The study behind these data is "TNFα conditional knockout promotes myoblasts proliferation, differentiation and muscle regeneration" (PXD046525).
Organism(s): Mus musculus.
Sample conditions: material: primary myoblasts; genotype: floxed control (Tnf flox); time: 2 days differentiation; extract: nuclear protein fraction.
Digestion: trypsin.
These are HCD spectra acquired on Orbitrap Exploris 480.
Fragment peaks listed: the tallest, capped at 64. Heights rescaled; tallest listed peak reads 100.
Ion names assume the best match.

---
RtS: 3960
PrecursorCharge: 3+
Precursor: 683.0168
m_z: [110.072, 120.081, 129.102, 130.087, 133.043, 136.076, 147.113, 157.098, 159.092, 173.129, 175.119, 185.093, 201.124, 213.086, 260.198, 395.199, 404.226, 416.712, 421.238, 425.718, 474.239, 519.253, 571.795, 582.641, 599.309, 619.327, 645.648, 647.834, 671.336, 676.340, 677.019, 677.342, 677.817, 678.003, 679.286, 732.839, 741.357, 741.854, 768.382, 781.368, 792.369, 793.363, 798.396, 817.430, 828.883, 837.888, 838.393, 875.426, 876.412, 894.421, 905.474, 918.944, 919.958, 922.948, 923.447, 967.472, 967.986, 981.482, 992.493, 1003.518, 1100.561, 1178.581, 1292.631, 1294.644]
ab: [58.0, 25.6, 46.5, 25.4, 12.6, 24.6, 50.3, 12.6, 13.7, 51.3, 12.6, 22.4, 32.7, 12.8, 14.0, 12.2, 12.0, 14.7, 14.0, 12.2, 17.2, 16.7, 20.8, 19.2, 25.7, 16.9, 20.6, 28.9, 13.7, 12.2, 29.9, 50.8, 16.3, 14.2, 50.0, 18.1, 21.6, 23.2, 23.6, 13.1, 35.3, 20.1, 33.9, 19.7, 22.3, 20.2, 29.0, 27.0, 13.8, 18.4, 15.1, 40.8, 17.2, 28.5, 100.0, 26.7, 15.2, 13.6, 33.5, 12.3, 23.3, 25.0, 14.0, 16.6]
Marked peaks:
y1: 175.119
y4: 404.226
y5: 519.253
y6: 679.286
y7: 792.369
y9: 992.493
y10: 1178.581
y15++: 875.426
y16++: 918.944
y17++: 967.472
b6: 619.327
b10++: 571.795
prec-H2O+++: 677.019
prec-NH3+++: 677.342
int SLLC(cam): 474.239
imm. H: 110.072
imm. C(cam): 133.043
imm. W: 159.092
Proposed peptide: LPSPSHHLWSLLC(cam)DATGR
Assignment confidence: 90%
Modifications: carbamidomethylation on C13
Monoisotopic mass: 2046.0105 Da
Matched intensity: 32%
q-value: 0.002
Protein match: Focadhesin (Focad, A2AKG8)
Position in protein: 1516-1533
Organism: Mus musculus
Observed mass: 2046.029 Da
Residues the ladder does not order: P4-H6, H7-L8, A15-G17